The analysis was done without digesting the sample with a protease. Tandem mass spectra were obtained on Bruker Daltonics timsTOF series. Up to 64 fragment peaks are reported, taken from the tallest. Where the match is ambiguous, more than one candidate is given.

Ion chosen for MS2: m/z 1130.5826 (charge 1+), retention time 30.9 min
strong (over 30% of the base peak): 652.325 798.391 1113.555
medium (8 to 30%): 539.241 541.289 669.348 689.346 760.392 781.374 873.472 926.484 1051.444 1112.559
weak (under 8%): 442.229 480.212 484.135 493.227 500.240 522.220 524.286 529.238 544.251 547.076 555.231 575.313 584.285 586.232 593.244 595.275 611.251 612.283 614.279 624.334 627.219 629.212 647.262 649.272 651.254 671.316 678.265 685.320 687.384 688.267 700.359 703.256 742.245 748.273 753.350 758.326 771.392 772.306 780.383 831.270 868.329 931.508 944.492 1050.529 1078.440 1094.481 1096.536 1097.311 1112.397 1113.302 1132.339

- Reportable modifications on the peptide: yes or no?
  Negative.

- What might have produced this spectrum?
  QELANLEKW
Assignment confidence: very high

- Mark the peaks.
  1113.555 -> parent-NH3; 652.325 -> b6-NH3; 798.391 -> b7; 689.346 -> y5; 926.484 -> b8; 539.241 -> b5-NH3; 669.348 -> b6; 1112.559 -> parent-H2O; 781.374 -> b7-NH3; 760.392 -> y6; 873.472 -> y7; 442.229 -> b4; 575.313 -> y4; 780.383 -> b7-H2O